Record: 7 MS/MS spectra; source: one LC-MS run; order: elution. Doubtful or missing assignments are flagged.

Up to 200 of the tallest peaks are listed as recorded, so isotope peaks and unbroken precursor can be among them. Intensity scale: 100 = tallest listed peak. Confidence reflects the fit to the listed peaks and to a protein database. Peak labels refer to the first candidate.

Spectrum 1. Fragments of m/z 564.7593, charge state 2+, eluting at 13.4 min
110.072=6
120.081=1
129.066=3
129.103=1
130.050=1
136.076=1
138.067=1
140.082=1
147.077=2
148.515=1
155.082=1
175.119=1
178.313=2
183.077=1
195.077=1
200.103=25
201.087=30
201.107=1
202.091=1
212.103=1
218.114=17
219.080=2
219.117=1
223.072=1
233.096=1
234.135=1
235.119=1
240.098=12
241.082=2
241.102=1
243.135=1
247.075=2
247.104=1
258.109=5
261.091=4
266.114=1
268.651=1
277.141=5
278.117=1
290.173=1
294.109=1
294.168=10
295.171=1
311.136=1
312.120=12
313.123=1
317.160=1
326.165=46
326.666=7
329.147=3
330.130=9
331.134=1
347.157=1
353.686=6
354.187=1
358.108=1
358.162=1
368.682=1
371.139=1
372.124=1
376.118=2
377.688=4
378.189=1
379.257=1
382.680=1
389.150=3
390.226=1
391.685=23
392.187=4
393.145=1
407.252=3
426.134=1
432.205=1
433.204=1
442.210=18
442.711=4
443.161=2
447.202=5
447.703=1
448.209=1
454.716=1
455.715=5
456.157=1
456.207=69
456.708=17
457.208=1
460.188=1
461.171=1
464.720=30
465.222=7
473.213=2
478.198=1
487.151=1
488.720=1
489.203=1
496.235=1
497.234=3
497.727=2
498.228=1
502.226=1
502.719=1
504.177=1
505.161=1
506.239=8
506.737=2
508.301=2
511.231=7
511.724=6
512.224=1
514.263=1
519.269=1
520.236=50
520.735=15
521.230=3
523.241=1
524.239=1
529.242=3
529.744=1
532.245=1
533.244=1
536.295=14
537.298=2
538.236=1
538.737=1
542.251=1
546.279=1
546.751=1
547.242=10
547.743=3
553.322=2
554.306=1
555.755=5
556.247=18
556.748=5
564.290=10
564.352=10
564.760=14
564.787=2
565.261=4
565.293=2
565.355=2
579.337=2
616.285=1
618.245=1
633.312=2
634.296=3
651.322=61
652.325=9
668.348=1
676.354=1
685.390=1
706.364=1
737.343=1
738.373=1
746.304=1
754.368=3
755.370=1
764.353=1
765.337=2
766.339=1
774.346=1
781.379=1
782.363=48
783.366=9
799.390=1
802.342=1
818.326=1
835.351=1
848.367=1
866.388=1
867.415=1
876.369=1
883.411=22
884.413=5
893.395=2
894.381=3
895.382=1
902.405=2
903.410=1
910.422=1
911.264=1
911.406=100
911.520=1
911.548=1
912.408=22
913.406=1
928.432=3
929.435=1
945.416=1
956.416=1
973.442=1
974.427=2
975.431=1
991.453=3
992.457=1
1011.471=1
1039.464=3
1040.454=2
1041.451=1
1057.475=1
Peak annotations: 218.114 y2 +QA, 347.157 y3 +E, 478.198 y4 +M, 835.351 y7 +LED, 991.453 y8 +R, 496.235 y8++, 294.168 b2 +HR, 407.252 b3 +L, 536.295 b4 +E, 268.651 b4++, 651.322 b5 +D, 326.165 b5++, 782.363 b6 +M, 391.685 b6++, 911.406 b7 +E, 456.207 b7++, 1039.464 b8 +Q, 520.236 b8++, 200.103 y2-H2O, 201.087 y2-NH3, 329.147 y3-H2O, 330.130 y3-NH3, 460.188 y4-H2O, 461.171 y4-NH3, 818.326 y7-NH3, 973.442 y8-H2O, 974.427 y8-NH3, 277.141 b2-NH3, 390.226 b3-NH3, 519.269 b4-NH3, 633.312 b5-H2O, 634.296 b5-NH3, 317.160 b5-H2O++, 764.353 b6-H2O, 765.337 b6-NH3, 382.680 b6-H2O++, 893.395 b7-H2O, 894.381 b7-NH3, 447.202 b7-H2O++, 511.231 b8-H2O++, 511.724 b8-NH3++, 379.257 a3, 508.301 a4, 754.368 a6, 883.411 a7, 1011.471 a8, 555.755 parent-H2O++, 556.247 parent-NH3++, 564.760 parent++, 219.080 int(DM-CO), 233.096 int(ME-CO), 240.098 int(EQ-H2O), 243.135 int(LE), 247.075 int(DM), 258.109 int(EQ), 261.091 int(ME), 358.108 int(EDM-H2O), 358.162 int(LED), 371.139 int(MEQ-H2O), 376.118 int(EDM), 389.150 int(MEQ), 489.203 int(LEDM), 504.177 int(DMEQ), 505.161 int(EDME), 514.263 int(RLED), 110.072 immonium H, 201.107 y2-H2O isotope, 202.091 y2-NH3 isotope, 219.117 y2 isotope, 241.102 int(EQ-H2O) isotope, 295.171 b2 isotope, 326.666 b5++ isotope, 331.134 y3-NH3 isotope, 392.187 b6++ isotope, 447.703 b7-H2O++ isotope, 456.708 b7++ isotope, 457.208 b7++ 2nd isotope, 512.224 b8-NH3++ isotope, 520.735 b8++ isotope, 537.298 b4 isotope, 556.748 parent-NH3++ isotope, 565.261 parent++ isotope, 652.325 b5 isotope, 755.370 a6 isotope, 766.339 b6-NH3 isotope, 783.366 b6 isotope, 884.413 a7 isotope, 895.382 b7-NH3 isotope, 912.408 b7 isotope, 913.406 b7 2nd isotope, 975.431 y8-NH3 isotope, 992.457 y8 isotope
Matches:
1. HRLEDMEQA [99%]
PTMs: none; Chemical formula: C45H73N15O17S; Precursor error: +1.0 ppm; Species: Homo sapiens; Order taken from the database: none

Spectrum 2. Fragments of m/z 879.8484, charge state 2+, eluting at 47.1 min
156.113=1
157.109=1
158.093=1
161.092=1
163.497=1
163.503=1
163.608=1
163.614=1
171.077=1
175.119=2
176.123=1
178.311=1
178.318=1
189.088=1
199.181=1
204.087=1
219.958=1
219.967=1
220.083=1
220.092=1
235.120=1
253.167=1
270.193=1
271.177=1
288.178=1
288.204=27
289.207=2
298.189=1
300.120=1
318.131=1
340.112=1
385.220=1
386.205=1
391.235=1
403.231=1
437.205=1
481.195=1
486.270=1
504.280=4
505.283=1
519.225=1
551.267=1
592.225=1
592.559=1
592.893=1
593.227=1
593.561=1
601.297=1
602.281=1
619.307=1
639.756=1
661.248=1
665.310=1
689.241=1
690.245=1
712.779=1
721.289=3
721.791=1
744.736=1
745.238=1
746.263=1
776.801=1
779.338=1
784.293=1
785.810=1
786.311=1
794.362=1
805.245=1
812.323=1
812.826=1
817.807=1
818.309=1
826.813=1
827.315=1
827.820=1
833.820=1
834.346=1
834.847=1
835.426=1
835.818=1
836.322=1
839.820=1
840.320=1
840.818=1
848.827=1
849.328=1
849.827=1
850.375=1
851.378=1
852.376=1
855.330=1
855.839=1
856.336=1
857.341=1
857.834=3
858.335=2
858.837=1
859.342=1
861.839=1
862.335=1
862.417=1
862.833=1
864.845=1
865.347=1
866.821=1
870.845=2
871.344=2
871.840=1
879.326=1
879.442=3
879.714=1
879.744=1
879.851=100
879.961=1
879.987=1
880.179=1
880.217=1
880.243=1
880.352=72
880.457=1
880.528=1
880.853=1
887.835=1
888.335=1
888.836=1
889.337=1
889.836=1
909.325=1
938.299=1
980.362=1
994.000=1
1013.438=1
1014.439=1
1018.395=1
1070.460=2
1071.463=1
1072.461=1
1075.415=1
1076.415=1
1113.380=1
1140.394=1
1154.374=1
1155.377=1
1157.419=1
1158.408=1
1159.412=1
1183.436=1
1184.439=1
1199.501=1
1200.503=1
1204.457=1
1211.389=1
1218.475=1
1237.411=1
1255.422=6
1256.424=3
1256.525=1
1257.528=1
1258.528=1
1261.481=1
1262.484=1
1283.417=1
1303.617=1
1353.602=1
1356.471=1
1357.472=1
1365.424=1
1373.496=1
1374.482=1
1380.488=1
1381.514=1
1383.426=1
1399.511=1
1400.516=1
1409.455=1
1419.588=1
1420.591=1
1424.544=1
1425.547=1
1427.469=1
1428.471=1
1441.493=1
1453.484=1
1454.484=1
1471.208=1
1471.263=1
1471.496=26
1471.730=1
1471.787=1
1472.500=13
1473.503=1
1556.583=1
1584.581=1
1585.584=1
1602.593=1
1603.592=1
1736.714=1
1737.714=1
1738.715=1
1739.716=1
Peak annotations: 175.119 y1 +R, 288.204 y2 +L, 403.231 y3 +D, 504.280 y4 +T, 619.307 y5 +D, 779.338 y6 +C[+57.0215], 850.375 y7 +A, 1013.438 y8 +Y, 1070.460 y9 +G, 1199.501 y10 +E, 1256.525 y11 +G, 1419.588 y12 +Y, 785.810 y13++ +E[+21.9819], 189.088 b2 +ST, 340.112 b3 +E[+21.9819], 689.241 b6 +YGE, 746.263 b7 +G, 909.325 b8 +Y, 980.362 b9 +A, 1140.394 b10 +C[+57.0215], 1255.422 b11 +D, 1356.471 b12 +T, 1471.496 b13 +D, 1584.581 b14 +L, 157.109 y1-H2O, 158.093 y1-NH3, 270.193 y2-H2O, 271.177 y2-NH3, 385.220 y3-H2O, 386.205 y3-NH3, 486.270 y4-H2O, 601.297 y5-H2O, 602.281 y5-NH3, 776.801 y13-H2O++, 171.077 b2-H2O, 1237.411 b11-H2O, 1453.484 b13-H2O, 161.092 a2, 661.248 a6, 1556.583 a14, 870.845 parent-H2O++, 879.851 parent++, 176.123 y1 isotope, 289.207 y2 isotope, 505.283 y4 isotope, 690.245 b6 isotope, 786.311 y13++ isotope, 851.378 y7 isotope, 852.376 y7 2nd isotope, 871.344 parent-H2O++ isotope, 871.840 parent-H2O++ 2nd isotope, 1014.439 y8 isotope, 1071.463 y9 isotope, 1072.461 y9 2nd isotope, 1200.503 y10 isotope, 1256.424 b11 isotope, 1257.528 y11 isotope, 1258.528 y11 2nd isotope, 1357.472 b12 isotope, 1420.591 y12 isotope, 1454.484 b13-H2O isotope, 1472.500 b13 isotope, 1473.503 b13 2nd isotope, 1585.584 b14 isotope
Matches:
1. STEYGEGYAC[+57.0215]DTDLR plus a sodium ion in place of a proton (+21.982 Da), site not determined [90%]
Species: Homo sapiens

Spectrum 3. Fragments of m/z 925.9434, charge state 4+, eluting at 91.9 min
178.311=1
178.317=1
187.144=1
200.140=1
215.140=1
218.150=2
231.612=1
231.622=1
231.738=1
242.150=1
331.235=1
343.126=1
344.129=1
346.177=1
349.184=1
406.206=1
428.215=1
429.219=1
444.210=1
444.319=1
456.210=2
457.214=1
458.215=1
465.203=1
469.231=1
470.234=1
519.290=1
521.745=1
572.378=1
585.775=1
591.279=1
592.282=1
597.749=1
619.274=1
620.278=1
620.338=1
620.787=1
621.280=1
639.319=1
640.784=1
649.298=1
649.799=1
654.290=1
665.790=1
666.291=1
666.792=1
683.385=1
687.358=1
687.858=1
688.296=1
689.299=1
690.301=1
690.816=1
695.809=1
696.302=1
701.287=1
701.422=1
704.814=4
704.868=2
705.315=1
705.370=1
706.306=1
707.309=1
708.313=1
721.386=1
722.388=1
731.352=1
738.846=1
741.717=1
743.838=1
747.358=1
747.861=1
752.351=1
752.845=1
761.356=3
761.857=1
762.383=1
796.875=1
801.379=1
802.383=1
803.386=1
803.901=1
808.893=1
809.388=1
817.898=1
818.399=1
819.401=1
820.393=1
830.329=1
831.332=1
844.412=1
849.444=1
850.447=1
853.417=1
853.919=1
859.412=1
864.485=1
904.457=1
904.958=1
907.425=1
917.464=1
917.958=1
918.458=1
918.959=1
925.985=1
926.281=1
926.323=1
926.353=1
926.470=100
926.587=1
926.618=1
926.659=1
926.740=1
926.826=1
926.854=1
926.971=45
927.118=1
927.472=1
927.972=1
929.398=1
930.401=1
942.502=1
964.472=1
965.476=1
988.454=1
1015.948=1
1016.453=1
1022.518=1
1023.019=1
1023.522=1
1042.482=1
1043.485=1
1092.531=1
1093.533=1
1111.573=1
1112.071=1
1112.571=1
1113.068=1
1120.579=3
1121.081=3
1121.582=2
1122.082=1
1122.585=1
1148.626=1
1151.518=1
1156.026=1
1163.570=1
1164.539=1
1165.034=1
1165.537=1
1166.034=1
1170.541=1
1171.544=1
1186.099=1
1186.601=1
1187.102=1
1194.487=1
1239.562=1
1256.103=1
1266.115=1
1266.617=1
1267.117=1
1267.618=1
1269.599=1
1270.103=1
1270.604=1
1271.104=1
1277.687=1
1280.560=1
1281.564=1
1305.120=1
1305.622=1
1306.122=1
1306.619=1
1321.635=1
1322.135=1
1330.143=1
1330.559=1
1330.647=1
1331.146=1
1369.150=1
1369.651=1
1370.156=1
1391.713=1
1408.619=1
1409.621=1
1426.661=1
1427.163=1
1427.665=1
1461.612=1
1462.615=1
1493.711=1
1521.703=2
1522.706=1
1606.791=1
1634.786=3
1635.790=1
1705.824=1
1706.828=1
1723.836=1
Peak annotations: 349.184 y3 +SSR, 406.206 y4 +G, 519.290 y5 +L, 620.338 y6 +T, 721.386 y7 +T, 849.444 y8 +Q, 964.472 y9 +N[+0.9840], 1092.531 y10 +Q, 1163.570 y11 +A, 687.358 y13++ +PI, 942.502 y18++, 1022.518 y19++ +C[+57.0215], 1120.579 y21++ +PV, 1186.099 y22++ +M, 1266.115 y23++ +C[+57.0215], 844.412 y23+++, 1330.143 y24++ +Q, 701.287 b6, 830.329 b7 +E, 929.398 b8 +V, 465.203 b8++, 1042.482 b9 +L, 521.745 b9++, 1170.541 b10 +Q, 585.775 b10++, 665.790 b11++ +C[+57.0215], 1461.612 b12 +M, 1015.948 b17++, 1164.539 b20++ +PVT, 1269.599 b22++ +PI, 1305.120 b23++ +A, 1369.150 b24++ +Q, 1426.661 b25++ +N[+0.9840], 1111.573 y21-H2O++, 1112.071 y21-NH3++, 1321.635 y24-NH3++, 1156.026 b20-NH3++, 428.215 int(IAQN[+0.9840]), 457.214 int(RQDG), 458.215 int(RQDG) isotope, 666.291 b11++ isotope, 666.792 b11++ 2nd isotope, 687.858 y13++ isotope, 722.388 y7 isotope, 831.332 b7 isotope, 850.447 y8 isotope, 930.401 b8 isotope, 965.476 y9 isotope, 1016.453 b17++ isotope, 1023.019 y19++ isotope, 1023.522 y19++ 2nd isotope, 1043.485 b9 isotope, 1093.533 y10 isotope, 1112.571 y21-NH3++ isotope, 1113.068 y21-NH3++ 2nd isotope, 1121.081 y21++ isotope, 1121.582 y21++ 2nd isotope, 1122.082 y21++ 3rd isotope, 1165.034 b20++ isotope, 1165.537 b20++ 2nd isotope, 1166.034 b20++ 3rd isotope, 1171.544 b10 isotope, 1186.601 y22++ isotope, 1187.102 y22++ 2nd isotope, 1266.617 y23++ isotope, 1267.117 y23++ 2nd isotope, 1267.618 y23++ 3rd isotope, 1270.103 b22++ isotope, 1270.604 b22++ 2nd isotope, 1271.104 b22++ 3rd isotope, 1305.622 b23++ isotope, 1306.122 b23++ 2nd isotope, 1306.619 b23++ 3rd isotope, 1322.135 y24-NH3++ isotope, 1330.647 y24++ isotope, 1331.146 y24++ 2nd isotope, 1369.651 b24++ isotope, 1370.156 b24++ 2nd isotope, 1427.163 b25++ isotope, 1427.665 b25++ 2nd isotope, 1462.615 b12 isotope
Matches:
1. DRQDGEEVLQC[+57.0215]MPVC[+57.0215]GRPVTPIAQN[+0.9840]QTTLGSSR [95%]
PTMs: carbamidomethylation on C11, carbamidomethylation on C15 and deamidation on N25; Chemical formula: C150H250N48O55S3; Precursor error: +1.1 ppm; Species: Homo sapiens; Order taken from the database: D1-E6, P13-V14, G16-R17, P18-T20, P21-I22, S31-R33

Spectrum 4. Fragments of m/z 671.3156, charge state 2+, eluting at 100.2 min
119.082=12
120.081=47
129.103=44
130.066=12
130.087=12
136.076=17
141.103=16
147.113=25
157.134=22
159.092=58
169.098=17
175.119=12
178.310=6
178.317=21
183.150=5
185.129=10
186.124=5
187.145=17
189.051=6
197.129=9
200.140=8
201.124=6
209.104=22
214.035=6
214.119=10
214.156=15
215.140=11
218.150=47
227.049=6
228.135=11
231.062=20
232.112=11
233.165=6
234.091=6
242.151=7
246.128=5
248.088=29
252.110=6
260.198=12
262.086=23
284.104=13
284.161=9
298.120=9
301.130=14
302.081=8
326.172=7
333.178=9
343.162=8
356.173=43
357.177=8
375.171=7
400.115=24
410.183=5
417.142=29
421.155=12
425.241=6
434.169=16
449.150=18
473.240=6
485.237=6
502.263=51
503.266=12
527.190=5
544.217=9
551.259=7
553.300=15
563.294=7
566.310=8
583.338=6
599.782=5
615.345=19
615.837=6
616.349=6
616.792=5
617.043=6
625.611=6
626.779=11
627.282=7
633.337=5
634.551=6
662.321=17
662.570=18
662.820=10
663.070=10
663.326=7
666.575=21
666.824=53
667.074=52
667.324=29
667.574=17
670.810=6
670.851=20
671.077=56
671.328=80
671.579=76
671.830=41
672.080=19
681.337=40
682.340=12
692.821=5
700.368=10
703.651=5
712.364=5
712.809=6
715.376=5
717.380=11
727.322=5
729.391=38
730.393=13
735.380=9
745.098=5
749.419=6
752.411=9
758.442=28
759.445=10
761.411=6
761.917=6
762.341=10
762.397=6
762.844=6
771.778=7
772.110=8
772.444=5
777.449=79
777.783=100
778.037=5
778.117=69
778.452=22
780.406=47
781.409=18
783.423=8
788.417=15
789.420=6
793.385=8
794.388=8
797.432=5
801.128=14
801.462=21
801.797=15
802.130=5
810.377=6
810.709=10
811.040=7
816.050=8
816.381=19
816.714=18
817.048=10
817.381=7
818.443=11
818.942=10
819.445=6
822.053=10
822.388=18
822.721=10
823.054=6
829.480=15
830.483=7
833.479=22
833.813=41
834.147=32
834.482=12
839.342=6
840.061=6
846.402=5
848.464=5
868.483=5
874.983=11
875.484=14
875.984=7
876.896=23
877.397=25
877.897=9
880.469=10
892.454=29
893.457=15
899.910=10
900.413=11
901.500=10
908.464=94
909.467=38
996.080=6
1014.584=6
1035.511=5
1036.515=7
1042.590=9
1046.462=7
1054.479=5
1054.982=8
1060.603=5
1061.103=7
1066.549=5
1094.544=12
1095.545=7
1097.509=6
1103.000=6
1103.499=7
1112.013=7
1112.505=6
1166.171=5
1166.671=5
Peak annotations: 248.088 y2 +ND, 434.169 y3 +W, 209.104 b2 +AH, 356.173 b3 +F, 566.310 b5 +PL, 681.337 b6 +D, 780.406 b7 +V, 908.464 b8 +Q, 1094.544 b9 +W, 231.062 y2-NH3, 417.142 y3-NH3, 544.217 y4-H2O, 762.397 b7-H2O, 752.411 a7, 880.469 a8, 1066.549 a9, 326.172 int(PLD), 343.162 int(DVQ), 425.241 int(PLDV), 473.240 int(FPLD), 553.300 int(PLDVQ), 120.081 immonium F, 159.092 immonium W, 357.177 b3 isotope, 682.340 b6 isotope, 781.409 b7 isotope, 909.467 b8 isotope, 1095.545 b9 isotope
Matches:
1. AHFPLDVQWND [99%]
PTMs: none; Chemical formula: C62H84N16O18; Precursor error: +1.3 ppm; Species: Homo sapiens; Order taken from the database: A1-H2, P4-L5, N10-D11

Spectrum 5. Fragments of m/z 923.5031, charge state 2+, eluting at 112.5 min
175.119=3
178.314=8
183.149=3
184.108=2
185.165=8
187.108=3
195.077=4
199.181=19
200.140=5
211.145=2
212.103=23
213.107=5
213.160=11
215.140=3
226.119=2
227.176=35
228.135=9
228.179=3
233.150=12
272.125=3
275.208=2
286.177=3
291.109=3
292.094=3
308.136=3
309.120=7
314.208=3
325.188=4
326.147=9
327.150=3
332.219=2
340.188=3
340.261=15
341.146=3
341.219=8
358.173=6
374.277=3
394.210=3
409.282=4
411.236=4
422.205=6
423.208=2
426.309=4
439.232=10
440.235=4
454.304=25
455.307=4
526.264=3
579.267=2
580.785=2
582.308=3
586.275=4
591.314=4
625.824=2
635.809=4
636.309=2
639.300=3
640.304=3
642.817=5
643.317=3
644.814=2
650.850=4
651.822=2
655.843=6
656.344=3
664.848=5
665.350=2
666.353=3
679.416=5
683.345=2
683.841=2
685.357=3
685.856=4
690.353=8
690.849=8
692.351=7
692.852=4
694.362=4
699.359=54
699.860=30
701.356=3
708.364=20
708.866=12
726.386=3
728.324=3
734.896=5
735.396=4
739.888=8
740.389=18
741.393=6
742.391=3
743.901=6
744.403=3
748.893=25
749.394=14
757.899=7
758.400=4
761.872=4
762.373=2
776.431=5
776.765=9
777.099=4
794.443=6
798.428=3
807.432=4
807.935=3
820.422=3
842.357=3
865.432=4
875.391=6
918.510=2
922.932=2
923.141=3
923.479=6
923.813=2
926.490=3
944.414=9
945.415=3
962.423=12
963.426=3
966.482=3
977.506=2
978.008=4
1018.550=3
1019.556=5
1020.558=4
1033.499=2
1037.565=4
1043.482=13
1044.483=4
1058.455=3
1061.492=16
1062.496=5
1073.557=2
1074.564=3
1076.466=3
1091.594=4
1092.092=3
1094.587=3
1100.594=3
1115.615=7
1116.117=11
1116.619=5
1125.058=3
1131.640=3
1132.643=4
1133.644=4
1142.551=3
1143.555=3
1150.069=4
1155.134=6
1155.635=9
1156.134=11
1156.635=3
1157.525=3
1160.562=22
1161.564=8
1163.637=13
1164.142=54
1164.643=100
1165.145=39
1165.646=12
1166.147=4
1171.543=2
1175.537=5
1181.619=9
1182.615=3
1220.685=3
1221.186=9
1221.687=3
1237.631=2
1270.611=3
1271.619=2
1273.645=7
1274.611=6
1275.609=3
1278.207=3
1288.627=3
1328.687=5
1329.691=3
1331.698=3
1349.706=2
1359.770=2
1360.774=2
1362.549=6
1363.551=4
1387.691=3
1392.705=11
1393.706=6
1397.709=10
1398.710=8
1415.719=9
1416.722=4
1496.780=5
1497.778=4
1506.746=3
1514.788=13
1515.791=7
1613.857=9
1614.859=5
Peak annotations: 233.150 y2 +IT, 332.219 y3 +V, 1392.705 y13, 1506.746 y14 +N, 227.176 b2 +IL, 340.261 b3 +L, 454.304 b4 +N, 679.416 b6 +PQ, 794.443 b7 +D, 1037.565 b9 +KD, 1094.587 b10 +G, 1181.619 b11 +S, 591.314 b11++, 1328.687 b12 +F, 664.848 b12++, 1415.719 b13 +S, 708.364 b13++, 1514.788 b14 +V, 757.899 b14++, 1613.857 b15 +V, 807.432 b15++, 215.140 y2-H2O, 314.208 y3-H2O, 776.431 b7-H2O, 1019.556 b9-H2O, 582.308 b11-H2O++, 655.843 b12-H2O++, 1397.709 b13-H2O, 699.359 b13-H2O++, 1496.780 b14-H2O, 748.893 b14-H2O++, 798.428 b15-H2O++, 199.181 a2, 426.309 a4, 286.177 int(SVV), 325.188 int(LNP), 341.146 int(PQD), 341.219 int(LLN), 228.179 b2 isotope, 455.307 b4 isotope, 656.344 b12-H2O++ isotope, 665.350 b12++ isotope, 699.860 b13-H2O++ isotope, 708.866 b13++ isotope, 749.394 b14-H2O++ isotope, 758.400 b14++ isotope, 807.935 b15++ isotope, 1020.558 b9-H2O isotope, 1182.615 b11 isotope, 1329.691 b12 isotope, 1393.706 y13 isotope, 1398.710 b13-H2O isotope, 1416.722 b13 isotope, 1497.778 b14-H2O isotope, 1515.791 b14 isotope, 1614.859 b15 isotope
Matches:
1. ILLNPQDKDGSFSVVIT [99%]
PTMs: none; Chemical formula: C83H136N20O27; Precursor error: +1.8 ppm; Species: Homo sapiens; Order taken from the database: P5-Q6, K8-D9, I16-T17

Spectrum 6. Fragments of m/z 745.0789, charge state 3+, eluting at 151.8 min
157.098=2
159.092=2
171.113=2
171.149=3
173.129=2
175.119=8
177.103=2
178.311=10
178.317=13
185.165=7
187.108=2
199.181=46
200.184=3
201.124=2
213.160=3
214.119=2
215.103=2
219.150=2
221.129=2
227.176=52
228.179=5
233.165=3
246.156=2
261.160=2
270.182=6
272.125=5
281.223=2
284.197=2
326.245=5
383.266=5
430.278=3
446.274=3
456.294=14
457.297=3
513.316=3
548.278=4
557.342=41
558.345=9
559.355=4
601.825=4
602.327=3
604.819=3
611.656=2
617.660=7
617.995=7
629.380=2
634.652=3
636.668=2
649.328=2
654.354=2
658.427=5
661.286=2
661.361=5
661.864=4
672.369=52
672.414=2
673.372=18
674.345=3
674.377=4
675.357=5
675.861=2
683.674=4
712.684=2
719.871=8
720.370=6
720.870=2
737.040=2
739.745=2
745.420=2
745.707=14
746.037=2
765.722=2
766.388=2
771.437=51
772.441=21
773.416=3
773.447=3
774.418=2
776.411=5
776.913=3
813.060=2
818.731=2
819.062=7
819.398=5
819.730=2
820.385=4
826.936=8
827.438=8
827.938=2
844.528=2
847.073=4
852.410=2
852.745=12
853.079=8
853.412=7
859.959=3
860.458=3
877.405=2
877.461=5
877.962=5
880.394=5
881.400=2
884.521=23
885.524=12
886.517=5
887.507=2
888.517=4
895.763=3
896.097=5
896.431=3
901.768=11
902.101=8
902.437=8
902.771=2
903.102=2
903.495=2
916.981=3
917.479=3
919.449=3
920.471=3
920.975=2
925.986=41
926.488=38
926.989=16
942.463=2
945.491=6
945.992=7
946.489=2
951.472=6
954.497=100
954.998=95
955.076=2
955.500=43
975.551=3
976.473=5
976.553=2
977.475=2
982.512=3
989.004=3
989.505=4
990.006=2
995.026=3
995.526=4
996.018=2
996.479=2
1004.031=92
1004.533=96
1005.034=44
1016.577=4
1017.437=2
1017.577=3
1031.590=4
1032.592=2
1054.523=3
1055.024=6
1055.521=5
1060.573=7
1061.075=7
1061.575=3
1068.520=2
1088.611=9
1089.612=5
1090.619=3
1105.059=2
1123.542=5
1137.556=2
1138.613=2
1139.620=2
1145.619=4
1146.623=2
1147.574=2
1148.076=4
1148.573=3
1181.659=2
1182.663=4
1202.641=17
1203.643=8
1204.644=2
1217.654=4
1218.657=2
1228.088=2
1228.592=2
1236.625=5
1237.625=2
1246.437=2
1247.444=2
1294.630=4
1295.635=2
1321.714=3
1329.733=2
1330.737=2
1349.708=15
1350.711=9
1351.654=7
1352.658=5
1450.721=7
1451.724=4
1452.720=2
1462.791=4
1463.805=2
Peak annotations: -
Matches: no confident match

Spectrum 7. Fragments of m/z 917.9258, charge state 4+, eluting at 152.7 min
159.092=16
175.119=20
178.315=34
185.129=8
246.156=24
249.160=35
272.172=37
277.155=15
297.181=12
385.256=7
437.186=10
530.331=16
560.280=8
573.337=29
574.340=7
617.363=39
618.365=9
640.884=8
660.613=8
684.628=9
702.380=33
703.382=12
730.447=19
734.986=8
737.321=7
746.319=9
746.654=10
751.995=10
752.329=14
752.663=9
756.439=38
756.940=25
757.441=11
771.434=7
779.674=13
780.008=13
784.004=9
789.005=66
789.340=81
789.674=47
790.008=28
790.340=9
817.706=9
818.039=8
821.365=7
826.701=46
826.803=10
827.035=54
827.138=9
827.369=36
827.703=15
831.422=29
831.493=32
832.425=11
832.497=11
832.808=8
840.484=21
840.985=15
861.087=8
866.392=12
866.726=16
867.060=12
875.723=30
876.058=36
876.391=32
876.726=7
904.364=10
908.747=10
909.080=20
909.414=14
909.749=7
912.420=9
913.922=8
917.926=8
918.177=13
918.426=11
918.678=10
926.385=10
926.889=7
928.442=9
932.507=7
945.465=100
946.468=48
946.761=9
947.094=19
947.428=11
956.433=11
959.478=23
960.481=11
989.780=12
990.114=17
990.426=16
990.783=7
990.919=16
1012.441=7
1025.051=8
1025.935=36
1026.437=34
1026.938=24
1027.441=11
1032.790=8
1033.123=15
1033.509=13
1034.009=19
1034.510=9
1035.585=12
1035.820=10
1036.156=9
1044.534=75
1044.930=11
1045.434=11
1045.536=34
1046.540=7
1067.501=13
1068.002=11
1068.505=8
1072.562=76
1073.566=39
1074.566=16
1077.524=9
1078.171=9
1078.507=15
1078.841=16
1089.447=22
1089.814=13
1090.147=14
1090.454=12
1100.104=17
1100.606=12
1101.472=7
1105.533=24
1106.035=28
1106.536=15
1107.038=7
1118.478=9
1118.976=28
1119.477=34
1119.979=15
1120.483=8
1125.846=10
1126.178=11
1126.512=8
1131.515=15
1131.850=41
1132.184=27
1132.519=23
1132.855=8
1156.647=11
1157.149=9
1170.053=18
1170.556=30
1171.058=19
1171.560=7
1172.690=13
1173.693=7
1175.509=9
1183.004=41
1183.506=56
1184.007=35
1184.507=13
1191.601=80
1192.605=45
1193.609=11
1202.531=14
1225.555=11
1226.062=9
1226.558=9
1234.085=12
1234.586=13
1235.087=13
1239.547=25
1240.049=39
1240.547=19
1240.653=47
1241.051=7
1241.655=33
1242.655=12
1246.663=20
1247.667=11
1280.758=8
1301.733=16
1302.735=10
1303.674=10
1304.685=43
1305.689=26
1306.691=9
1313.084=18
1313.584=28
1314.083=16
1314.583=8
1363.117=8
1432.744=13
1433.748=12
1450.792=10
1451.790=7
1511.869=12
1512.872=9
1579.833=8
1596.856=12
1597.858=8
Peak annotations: -
Matches: no reliable match

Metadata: Sample source (organism): Homo sapiens. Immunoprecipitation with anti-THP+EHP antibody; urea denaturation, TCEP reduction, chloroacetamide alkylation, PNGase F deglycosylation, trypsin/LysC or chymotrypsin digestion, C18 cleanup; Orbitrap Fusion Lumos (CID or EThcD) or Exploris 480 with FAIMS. Sample details: method: Orbitrap Fusion Lumos, trypsin digest, EThcD. The proteins had been digested by trypsin. The data were collected using HCD fragmentation.